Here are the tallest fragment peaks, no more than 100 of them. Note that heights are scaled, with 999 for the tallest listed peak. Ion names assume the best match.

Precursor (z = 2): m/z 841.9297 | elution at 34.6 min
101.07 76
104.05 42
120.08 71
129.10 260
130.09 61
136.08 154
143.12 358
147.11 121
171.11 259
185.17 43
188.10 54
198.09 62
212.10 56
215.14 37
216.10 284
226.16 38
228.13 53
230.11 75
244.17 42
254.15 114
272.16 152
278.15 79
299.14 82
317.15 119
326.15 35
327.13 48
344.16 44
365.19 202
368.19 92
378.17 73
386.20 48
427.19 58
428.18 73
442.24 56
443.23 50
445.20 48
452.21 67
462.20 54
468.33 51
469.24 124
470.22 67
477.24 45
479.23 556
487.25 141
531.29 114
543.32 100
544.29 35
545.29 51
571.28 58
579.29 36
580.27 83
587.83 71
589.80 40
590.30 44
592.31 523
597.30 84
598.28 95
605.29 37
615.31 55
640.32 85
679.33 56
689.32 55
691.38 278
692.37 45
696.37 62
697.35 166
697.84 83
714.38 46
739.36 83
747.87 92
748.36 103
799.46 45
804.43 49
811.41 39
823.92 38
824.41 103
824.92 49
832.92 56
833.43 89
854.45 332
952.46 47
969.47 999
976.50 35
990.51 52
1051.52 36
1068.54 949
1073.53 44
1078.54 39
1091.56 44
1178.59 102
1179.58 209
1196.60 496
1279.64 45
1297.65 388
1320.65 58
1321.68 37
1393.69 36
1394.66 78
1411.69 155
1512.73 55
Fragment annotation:
- 147.11: y1
- 278.15: y2
- 365.19: y3
- 479.23: y4
- 592.31: y5
- 691.38: y6
- 854.45: y7
- 969.47: y8
- 1068.54: y9
- 1196.60: y10
- 1297.65: y11
- 1411.69: y12
- 1512.73: y13
- 171.11: b2
- 272.16: b3
- 386.20: b4
- 487.25: b5
- 615.31: b6
- 714.38: b7
- 129.10: y1-H2O
- 130.09: y1-NH3
- 462.20: y4-NH3
- 1051.52: y9-NH3
- 1178.59: y10-H2O
- 1179.58: y10-NH3
- 589.80: y10-H2O^2+
- 1279.64: y11-H2O
- 640.32: y11-H2O^2+
- 1393.69: y12-H2O
- 1394.66: y12-NH3
- 697.84: y12-NH3^2+
- 747.87: y13-H2O^2+
- 748.36: y13-NH3^2+
- 254.15: b3-H2O
- 368.19: b4-H2O
- 469.24: b5-H2O
- 470.22: b5-NH3
- 597.30: b6-H2O
- 598.28: b6-NH3
- 696.37: b7-H2O
- 697.35: b7-NH3
- 1073.53: b10-H2O
- 143.12: a2
- 244.17: a3
- 832.92: precursor-H2O^2+
- 188.10: int TN-CO
- 198.09: int TN-H2O
- 212.10: int TQ-H2O
- 215.14: int LT
- 216.10: int TN
- 228.13: int QV
- 230.11: int TQ
- 299.14: int TNT-H2O
- 317.15: int TNT
- 326.15: int NTQ-H2O
- 344.16: int NTQ
- 378.17: int VDY
- 443.23: int NTQV
- 477.24: int VDYV
- 101.07: immonium Q
- 104.05: immonium M
- 136.08: immonium Y
- 590.30: y10-H2O^2+ iso1
- 833.43: precursor-H2O^2+ iso1
First choice: GLTNTQVDYVINSMK
Assignment confidence: confident
Mods: none | Backbone bonds with an ion: 13 of 14 | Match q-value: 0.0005 | Protein: O-phospho-L-seryl-tRNA:Cys-tRNA synthase (MMP1240, Q6LXV6) | Position in protein: 359-373 | Peptide ends: one end was not made by the enzyme

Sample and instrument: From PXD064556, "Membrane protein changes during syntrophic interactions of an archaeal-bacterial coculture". Organisms in this study: Nitratidesulfovibrio vulgaris str. Hildenborough and Methanococcus maripaludis S2. Conditions of this sample: treatment: monoculture; material: whole cells; medium: CCMA medium, anaerobic, 37 °C; time: stationary phase. The enzyme used for digestion was trypsin. The measurements used Orbitrap Exploris 480 as the mass spectrometer and HCD for fragmentation.